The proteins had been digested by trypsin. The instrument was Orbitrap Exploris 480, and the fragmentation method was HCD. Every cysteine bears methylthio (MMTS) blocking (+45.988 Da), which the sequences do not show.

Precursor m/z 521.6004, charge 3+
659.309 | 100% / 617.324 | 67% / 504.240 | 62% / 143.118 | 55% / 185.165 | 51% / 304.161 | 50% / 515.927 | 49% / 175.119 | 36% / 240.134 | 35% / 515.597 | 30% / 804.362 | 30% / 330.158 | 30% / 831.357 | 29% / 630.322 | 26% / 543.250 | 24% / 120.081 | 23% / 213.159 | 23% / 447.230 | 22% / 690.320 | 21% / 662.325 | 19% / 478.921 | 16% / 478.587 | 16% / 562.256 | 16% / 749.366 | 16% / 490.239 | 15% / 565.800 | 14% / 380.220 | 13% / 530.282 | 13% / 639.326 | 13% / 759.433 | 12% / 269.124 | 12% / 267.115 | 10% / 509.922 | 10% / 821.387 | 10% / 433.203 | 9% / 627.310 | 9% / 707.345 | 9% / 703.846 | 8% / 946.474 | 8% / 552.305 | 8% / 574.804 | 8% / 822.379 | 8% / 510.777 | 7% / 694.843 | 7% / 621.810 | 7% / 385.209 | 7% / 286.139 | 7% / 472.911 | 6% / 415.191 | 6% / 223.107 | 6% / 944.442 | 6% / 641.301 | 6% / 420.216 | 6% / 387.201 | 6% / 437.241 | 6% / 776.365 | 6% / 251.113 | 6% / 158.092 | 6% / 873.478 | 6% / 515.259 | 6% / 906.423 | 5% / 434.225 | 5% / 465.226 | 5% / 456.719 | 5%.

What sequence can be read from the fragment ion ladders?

For the precursor at m/z 521.6004 in charge state 3+, the neutral mass is 1561.779 Da.

y-ion series, C-terminus onward, starting at 19.018 (water plus a proton):
y1 175.119: +156.101 = R
y2 304.161: +129.042 = E
y3 433.203: +129.042 = E
y4 504.240: +71.037 = A
y5 617.324: +113.084 = L/I
y6 759.433: +142.109 = K(+14.02)
y7 873.478: +114.045 = N
Spacing between the final y ion and MH+: 689.31 = an unresolved gap

b ions, from the N-terminus, starting at a proton (1.007):
b 415.191: +414.184 = an unresolved gap
b 543.250: +128.059 = Q
b 690.320: +147.070 = F
b 804.362: +114.042 = N
b 946.474: +142.112 = K(+14.02)

Reading, N- to C-terminus: <414.184>QFNK(+14.02)LAEER (unresolved stretches are given as masses). Read L as L or I.

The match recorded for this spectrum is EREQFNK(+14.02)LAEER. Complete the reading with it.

The gap of 414.184 is ERE, calculated 414.186.
Peptide mass: 1561.785 Da (calculated).

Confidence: 90%
What each peak is: 120.081 is Imm-F, 158.092 is y1-NH3+, 175.119 is y1+, 269.124 is b2-NH3+, 304.161 is y2+, 380.220 is y6++, 387.201 is a3+, 415.191 is b3+, 433.203 is y3+, 437.241 is y7++, 465.226 is b7-NH3++, 478.587 is y11+++, 478.921 is y11+++ iso1, 504.240 is y4+, 510.777 is y8++, 515.259 is a4+, 515.597 is p-H2O+++, 515.927 is p-NH3+++, 530.282 is b8++, 543.250 is b4+, 565.800 is b9++, 574.804 is y9++, 617.324 is y5+, 621.810 is b10-NH3++, 630.322 is b10++, 639.326 is y10++, 662.325 is a5+, 690.320 is b5+, 694.843 is b11++, 759.433 is y6+, 776.365 is a6+, 804.362 is b6+, 873.478 is y7+, 946.474 is b7+